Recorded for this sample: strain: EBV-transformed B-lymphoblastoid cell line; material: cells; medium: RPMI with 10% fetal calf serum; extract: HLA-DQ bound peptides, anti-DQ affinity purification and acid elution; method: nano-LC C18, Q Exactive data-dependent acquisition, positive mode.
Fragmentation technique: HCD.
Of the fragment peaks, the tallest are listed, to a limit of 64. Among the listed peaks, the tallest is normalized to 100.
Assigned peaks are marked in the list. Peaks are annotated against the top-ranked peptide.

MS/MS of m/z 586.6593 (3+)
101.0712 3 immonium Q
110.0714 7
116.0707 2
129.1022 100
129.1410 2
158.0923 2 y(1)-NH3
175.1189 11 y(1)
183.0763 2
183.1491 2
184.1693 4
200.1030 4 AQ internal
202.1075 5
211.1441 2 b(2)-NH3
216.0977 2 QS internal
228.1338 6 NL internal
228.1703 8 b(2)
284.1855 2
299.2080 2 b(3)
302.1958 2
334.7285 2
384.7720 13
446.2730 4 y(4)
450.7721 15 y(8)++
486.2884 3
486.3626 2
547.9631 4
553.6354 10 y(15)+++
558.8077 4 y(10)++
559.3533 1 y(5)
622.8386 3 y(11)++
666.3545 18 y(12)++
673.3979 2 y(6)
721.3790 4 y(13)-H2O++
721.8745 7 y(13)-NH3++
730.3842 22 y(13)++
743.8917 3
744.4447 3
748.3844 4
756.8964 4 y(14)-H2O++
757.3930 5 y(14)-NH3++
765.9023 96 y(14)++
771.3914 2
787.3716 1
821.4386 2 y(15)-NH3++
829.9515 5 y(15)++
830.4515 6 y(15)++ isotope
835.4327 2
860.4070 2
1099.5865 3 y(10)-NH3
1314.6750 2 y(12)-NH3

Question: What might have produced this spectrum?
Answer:
1. VKAQSQTDRANLGTLR, very strong, 99%